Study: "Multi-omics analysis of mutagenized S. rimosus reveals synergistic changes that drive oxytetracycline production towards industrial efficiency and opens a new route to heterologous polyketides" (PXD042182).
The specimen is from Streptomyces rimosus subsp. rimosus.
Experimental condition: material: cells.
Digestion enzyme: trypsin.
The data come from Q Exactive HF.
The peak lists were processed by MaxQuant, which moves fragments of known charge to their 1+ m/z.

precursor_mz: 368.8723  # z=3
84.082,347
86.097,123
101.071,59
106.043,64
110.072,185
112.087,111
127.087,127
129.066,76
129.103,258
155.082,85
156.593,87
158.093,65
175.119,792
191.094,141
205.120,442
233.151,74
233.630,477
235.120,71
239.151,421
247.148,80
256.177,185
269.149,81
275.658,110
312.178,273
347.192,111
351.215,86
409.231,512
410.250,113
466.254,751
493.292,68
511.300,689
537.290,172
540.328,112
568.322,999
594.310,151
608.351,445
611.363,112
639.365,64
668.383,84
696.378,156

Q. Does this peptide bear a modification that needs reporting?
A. Nope.

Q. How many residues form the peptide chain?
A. 11 residues.

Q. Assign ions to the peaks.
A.
- 101.071: int GA-CO
- 110.072: imm H
- 112.087: imm R-NH3
- 127.087: int PG-CO
- 129.066: int GA
- 155.082: int PG
- 156.593: y2++
- 158.093: y1-NH3+
- 175.119: y1+
- 205.120: y3++
- 233.630: y4++
- 235.120: int PH
- 239.151: b2-NH3+
- 247.148: b5-H2O++
- 256.177: b2+
- 269.149: y5++
- 275.658: b6-H2O++
- 312.178: y2+
- 409.231: y3+
- 410.250: b4+
- 466.254: y4+
- 493.292: b5-H2O+
- 511.300: b5+
- 537.290: y5+
- 540.328: a6+
- 568.322: b6+
- 594.310: y6+
- 611.363: a7+
- 639.365: b7+
- 668.383: a8+
- 696.378: b8+

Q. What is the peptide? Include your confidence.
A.
  VRPGTGAGPHR [99%]

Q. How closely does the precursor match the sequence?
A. Theoretical m/z 368.8722; mass error +0.2 ppm.